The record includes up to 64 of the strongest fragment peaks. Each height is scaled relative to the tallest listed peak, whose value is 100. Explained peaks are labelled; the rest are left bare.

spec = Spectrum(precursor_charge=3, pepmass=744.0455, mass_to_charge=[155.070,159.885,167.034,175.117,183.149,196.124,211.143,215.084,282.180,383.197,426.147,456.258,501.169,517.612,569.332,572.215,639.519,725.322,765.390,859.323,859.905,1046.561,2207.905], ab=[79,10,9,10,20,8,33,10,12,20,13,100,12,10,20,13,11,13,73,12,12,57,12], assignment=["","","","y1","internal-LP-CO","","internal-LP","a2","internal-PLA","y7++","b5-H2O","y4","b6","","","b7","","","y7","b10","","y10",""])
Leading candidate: C[+39.9949]VGSGGATEGVLLPLAPPDPSPR, probability 35%

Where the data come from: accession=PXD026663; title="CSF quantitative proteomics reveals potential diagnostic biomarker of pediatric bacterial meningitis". This sample is of Homo sapiens origin. Recorded for this sample: material: cerebrospinal fluid. For digestion, trypsin was used. These spectra were measured on Q Exactive. Processing: isotope clusters collapsed and converted to charge 1; other peaks left as measured.